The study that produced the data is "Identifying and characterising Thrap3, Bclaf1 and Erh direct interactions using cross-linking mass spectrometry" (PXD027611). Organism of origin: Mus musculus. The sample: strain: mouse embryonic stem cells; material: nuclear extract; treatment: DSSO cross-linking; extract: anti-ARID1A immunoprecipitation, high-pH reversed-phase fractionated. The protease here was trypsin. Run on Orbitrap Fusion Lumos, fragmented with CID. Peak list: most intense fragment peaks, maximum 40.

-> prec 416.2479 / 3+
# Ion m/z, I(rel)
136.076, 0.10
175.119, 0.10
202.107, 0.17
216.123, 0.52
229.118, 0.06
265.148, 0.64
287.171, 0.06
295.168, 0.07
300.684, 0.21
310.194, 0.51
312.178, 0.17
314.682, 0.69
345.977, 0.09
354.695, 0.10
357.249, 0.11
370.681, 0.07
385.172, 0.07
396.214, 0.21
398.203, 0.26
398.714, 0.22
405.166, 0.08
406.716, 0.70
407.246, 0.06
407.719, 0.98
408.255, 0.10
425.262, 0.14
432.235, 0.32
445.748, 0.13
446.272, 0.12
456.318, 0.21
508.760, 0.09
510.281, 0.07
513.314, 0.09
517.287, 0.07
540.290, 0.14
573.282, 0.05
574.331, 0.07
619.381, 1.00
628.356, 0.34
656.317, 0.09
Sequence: RQFPVYVLPK (98%)
Elemental formula: C61H95N15O13
Error: -1.2 ppm
Intensity explained: 47%
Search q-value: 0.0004
From protein: Little elongation complex subunit 2 (Ice2, Q3UZ18)
Position in protein: 771-780
Protein's organism: Mus musculus
Fragment assignments: {"y3": 357.249, "y4": 456.318, "y5": 619.381, "y5++": 310.194, "y7++": 408.255, "b3": 432.235, "b4++": 265.148, "b5": 628.356, "b5++": 314.682, "b6++": 396.214, "b7++": 445.748, "immonium Y": 136.076}